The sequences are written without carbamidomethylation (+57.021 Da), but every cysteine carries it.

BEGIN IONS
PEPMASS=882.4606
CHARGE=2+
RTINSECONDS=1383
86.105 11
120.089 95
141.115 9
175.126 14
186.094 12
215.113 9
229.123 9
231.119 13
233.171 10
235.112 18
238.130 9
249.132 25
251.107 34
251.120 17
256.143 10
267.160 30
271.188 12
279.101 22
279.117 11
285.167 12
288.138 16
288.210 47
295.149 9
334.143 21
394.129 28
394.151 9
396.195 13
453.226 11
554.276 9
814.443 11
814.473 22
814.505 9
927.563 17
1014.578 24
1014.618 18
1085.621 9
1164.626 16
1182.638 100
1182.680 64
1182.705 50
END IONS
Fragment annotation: 814.473 = y7, 927.563 = y8 +L, 1014.578 = y9 +S, 1085.621 = y10 +A, 1182.680 = y11 +P, 334.143 = b3 +ADF
Proposed peptides:
* ADFFTPASLGQVLEIR, probable, 90%
Molecular formula: C81H126N20O24; Calculated monoisotopic mass: 1762.9254 Da; Precursor error: -10.6 ppm; Share of listed intensity explained: 18%; Bonds covered: 6 of 15; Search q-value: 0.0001; Measured neutral mass: 1762.907 Da; Residues whose order the peaks leave open: A1-F3, F4-T5, G10-R16

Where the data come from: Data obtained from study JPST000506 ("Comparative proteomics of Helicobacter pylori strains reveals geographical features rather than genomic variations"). The sample: organism: Helicobacter pylori. Digestion enzyme: trypsin.